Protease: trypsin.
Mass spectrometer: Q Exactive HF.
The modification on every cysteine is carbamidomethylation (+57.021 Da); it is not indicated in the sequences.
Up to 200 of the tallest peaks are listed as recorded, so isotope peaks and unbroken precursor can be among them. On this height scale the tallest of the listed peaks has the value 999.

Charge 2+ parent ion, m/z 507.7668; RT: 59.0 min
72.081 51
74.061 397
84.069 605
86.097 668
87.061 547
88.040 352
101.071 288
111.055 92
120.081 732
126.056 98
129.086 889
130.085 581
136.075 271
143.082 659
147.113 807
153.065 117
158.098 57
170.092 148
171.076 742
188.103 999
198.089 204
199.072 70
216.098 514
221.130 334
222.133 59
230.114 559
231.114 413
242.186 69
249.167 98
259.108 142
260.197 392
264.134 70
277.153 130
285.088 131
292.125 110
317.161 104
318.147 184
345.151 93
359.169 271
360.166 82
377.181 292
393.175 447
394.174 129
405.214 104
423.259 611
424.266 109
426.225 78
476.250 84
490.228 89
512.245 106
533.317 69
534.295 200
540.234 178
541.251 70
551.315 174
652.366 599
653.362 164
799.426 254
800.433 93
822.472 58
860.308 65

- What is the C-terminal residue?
  Lysine [K].

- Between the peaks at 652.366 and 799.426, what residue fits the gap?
  Gap 147.060: phenylalanine (F), residue mass 147.068.

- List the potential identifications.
  NTFTQYLK (secure, 99%)

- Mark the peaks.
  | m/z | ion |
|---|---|
| 74.061 | imm T |
| 86.097 | imm L/I |
| 101.071 | imm Q |
| 120.081 | imm F |
| 130.085 | y1-NH3 |
| 136.075 | imm Y |
| 147.113 | y1 |
| 188.103 | a2 |
| 198.089 | b2-H2O |
| 199.072 | b2-NH3 |
| 216.098 | b2 |
| 230.114 | int(TQ) |
| 242.186 | y2-H2O |
| 260.197 | y2 |
| 277.153 | int(YL) |
| 345.151 | b3-H2O |
| 359.169 | int(FTQ-H2O) |
| 377.181 | int(FTQ) |
| 393.175 | int(TQY) |
| 405.214 | int(QYL) |
| 423.259 | y3 |
| 424.266 | y3 M+1 |
| 534.295 | y4-NH3 |
| 551.315 | y4 |
| 652.366 | y5 |
| 799.426 | y6 |
| 800.433 | y6 M+1 |

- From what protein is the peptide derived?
  Aspartate--ammonia ligase (asnA, Q97NQ0), residues 17 to 24.